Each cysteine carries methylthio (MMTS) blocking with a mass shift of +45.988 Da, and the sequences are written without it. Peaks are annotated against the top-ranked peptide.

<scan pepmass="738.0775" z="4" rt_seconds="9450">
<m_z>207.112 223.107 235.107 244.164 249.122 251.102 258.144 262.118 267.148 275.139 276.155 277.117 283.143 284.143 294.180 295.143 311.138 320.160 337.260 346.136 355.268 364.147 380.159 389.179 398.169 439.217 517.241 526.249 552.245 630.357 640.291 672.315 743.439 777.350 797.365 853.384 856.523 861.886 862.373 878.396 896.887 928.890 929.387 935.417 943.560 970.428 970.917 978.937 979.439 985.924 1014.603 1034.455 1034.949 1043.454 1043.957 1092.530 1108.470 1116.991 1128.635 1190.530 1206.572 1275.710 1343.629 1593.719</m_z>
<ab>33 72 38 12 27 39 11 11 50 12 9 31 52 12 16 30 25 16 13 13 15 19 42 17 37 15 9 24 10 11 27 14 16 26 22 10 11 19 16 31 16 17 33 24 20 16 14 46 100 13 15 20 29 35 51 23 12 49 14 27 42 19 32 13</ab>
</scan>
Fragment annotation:
276.155,y2
439.217,y3
526.249,y4
640.291,y5
777.350,y6
389.179,y6 2+
878.396,y7
979.439,y8
1092.530,y9
1206.572,y10
1343.629,y11
672.315,y11 2+
1593.719,y13
797.365,y13 2+
861.886,y14 2+
935.417,y15 2+
978.937,y16 2+
1043.454,y17 2+
1116.991,y18 2+
1190.530,y19 2+
320.160,b3
929.387,b15 2+
985.924,b16 2+
258.144,y2-H2O
970.428,y16-NH3 2+
1034.455,y17-H2O 2+
1034.949,y17-NH3 2+
1108.470,y18-NH3 2+
552.245,b5-H2O
207.112,int FS-CO
223.107,int SY-CO
235.107,int FS
249.122,int FE-CO
251.102,int SY
267.148,int FF-CO
277.117,int FE
283.143,int YF-CO
295.143,int FF
311.138,int YF
346.136,int FES-H2O
364.147,int FES
380.159,int FSY-H2O
398.169,int FSY
1043.957,y17 2+ isotope
Best match: TAFSYFFESFESYHNLTTHNSYEK
Certainty: 0.99
Mods: none | Monoisotopic mass: 2948.2930 Da | Precursor mass error: -4.1 ppm | Intensity explained: 83% | Cleavages seen: 18 of 23 | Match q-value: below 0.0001 | Protein's organism: Saccharomyces cerevisiae | Observed mass: 2948.281 Da

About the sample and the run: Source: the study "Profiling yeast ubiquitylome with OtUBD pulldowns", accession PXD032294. Biological source: Saccharomyces cerevisiae. Recorded for this sample: material: whole cell lysate, affinity pulldown eluate; medium: YPD; time: mid-exponential phase. For digestion, trypsin was used. The spectra were recorded on Q Exactive.